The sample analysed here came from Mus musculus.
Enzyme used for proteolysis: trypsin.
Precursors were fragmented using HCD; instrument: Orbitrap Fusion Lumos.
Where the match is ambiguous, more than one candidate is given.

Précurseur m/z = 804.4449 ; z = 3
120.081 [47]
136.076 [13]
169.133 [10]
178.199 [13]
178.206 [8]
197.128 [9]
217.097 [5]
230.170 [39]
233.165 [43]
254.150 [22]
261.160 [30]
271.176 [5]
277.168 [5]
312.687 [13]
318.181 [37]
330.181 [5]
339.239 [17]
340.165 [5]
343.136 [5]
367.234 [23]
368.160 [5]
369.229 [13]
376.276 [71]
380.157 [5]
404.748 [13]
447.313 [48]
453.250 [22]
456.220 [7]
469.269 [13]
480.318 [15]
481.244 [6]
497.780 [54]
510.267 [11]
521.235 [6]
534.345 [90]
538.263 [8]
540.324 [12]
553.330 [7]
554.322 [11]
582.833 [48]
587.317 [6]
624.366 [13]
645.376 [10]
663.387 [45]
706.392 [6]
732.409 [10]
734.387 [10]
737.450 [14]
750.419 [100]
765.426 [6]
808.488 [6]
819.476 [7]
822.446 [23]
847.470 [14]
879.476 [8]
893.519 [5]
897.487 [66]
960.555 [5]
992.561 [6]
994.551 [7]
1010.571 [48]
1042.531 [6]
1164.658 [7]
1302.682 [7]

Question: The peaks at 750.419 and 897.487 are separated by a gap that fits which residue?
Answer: The difference is 147.068, which corresponds to phenylalanine (F), residue mass 147.068.

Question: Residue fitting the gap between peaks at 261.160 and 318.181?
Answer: The distance between the peaks is 57.021, which fits the residue mass of glycine (G), 57.021.

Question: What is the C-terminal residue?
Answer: K = lysine.

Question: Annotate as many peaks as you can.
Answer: 120.081 (Imm-F), 136.076 (Imm-Y), 169.133 (int PV-CO), 197.128 (int PV), 230.170 (whole tag), 233.165 (a2), 254.150 (int PVG), 261.160 (b2), 318.181 (b3), 343.136 (int GNNG), 367.234 (int PVGI), 368.160 (int FGY), 376.276 (y1), 447.313 (y2), 453.250 (a4), 480.318 (int PVGII), 481.244 (b4), 534.345 (y3), 645.376 (y4-H2O), 663.387 (y4), 706.392 (a7), 732.409 (y5-H2O), 734.387 (b7), 750.419 (y5), 819.476 (a8), 847.470 (b8), 879.476 (y6-H2O), 897.487 (y6), 960.555 (b9), 992.561 (y7-H2O), 1010.571 (y7), 1302.682 (b13)

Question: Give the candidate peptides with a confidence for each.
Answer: IFGYPVGIIGNNGVLFSESAK[+229.1629] [99%]

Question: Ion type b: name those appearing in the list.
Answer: b2, b3, b4, b7, b8, b9 and b13.

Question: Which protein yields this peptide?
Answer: Methylcrotonoyl-CoA carboxylase beta chain, mitochondrial (Mccc2, Q3ULD5), residues 362 to 382.

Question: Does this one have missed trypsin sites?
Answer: Count: 0.

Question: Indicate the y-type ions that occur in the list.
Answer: y1, y2, y3, y4, y5, y6 and y7.